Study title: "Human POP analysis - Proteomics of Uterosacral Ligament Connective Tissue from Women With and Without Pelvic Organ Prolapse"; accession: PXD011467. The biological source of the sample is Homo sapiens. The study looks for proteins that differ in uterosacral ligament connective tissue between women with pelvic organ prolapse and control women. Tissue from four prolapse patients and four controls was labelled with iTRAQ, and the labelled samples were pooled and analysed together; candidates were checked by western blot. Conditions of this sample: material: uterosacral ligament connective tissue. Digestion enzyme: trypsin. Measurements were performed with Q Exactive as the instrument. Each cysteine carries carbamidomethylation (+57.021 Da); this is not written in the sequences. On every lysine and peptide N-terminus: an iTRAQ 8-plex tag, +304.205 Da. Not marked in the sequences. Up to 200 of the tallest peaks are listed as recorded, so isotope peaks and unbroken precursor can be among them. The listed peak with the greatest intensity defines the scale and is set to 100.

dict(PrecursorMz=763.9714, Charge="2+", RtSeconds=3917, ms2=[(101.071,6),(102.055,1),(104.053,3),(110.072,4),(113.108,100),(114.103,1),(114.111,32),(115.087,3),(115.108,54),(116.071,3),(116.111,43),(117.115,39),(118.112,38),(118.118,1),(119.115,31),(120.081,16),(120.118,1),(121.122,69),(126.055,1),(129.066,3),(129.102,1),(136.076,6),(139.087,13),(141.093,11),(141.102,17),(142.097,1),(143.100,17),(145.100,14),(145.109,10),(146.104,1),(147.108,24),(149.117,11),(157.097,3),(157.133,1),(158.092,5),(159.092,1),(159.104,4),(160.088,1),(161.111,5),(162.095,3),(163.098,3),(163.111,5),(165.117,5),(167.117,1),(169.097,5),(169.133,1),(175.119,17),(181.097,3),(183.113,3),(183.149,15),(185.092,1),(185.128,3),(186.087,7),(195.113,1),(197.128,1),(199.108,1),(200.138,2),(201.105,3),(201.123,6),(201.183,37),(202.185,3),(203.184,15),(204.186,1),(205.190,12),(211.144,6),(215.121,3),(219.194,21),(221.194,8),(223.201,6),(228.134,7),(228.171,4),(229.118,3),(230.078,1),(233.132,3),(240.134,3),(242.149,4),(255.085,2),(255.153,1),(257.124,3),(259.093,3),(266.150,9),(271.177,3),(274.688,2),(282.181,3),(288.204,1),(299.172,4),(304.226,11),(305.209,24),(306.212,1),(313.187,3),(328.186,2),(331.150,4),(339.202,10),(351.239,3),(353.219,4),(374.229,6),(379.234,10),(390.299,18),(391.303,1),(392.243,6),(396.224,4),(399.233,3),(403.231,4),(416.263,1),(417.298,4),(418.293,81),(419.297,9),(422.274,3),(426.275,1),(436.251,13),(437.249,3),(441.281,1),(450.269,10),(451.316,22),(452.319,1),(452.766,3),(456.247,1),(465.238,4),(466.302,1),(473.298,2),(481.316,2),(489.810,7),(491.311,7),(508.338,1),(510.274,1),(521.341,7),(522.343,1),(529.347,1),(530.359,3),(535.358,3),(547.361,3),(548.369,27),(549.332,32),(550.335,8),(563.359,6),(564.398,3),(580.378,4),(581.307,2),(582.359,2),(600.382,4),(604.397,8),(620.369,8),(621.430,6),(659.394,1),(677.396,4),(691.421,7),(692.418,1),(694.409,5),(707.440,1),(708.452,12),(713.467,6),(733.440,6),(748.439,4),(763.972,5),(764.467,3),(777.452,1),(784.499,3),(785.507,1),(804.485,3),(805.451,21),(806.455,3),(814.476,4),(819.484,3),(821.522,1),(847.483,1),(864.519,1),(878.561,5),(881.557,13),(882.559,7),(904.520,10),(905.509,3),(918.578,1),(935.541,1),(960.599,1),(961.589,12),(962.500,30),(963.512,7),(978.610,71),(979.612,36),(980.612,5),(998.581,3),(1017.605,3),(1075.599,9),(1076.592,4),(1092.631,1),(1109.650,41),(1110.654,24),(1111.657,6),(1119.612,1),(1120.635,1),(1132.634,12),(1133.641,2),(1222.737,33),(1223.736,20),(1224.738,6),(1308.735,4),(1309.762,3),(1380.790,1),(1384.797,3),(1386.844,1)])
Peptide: IMPPALALQLR
Estimated confidence: 99%
Lower-ranked matches: nothing close
Chemical formula: C63[13C]7H123N18[15N]O16S
Calculated monoisotopic mass: 1525.9321 Da
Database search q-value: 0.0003
Protein: Sushi repeat-containing protein SRPX (SRPX, P78539)
Location: 394-404
Taxon: Homo sapiens
Measured neutral mass: 1525.928 Da
Order not shown by the fragments: none
Matched peaks: Imm-Q 101.071; Imm-M 104.053; tag reporter 113.108; tag reporter 114.103; tag reporter 114.111; tag reporter 115.108; tag reporter 116.111; tag reporter 117.115; tag reporter 118.112; tag reporter 118.118; tag reporter 119.115; tag reporter 120.118; tag reporter 121.122; y_1-NH3 158.092; y_1 175.119; int. PPA 266.150; y_2-NH3 271.177; int. PAL 282.181; y_2 288.204; int. ALQ 313.187; int. PALA 353.219; int. PPAL 379.234; a_1 390.299; a_1 iso1 391.303; y_3-NH3 399.233; y_3 416.263; b_1 418.293; b_1 iso1 419.297; y_8++ 441.281; int. PPALA 450.269; int. PALAL 466.302; y_9++ 489.810; a_2 521.341; a_2 iso1 522.343; y_4 529.347; b_2 549.332; b_2 iso1 550.335; int. PPALAL 563.359; y_5 600.382; y_6 713.467; precursor++ 763.972; precursor++ iso1 764.467; y_7 784.499; y_7 iso1 785.507; b_5 814.476; y_8 881.557; y_8 iso1 882.559; y_9-NH3 961.589; y_9 978.610; y_9 iso1 979.612; y_9 iso2 980.612; y_10-NH3 1092.631; y_10 1109.650; y_10 iso1 1110.654; y_10 iso2 1111.657
Likely also present: MIAGQVLDINLAAEPK (3+, m/z 764.44): y_1 451.316; y_2 548.369; b_4 677.396; b_5 805.451; y_5 819.484; b_6 904.520; b_7 1017.605; b_8 1132.634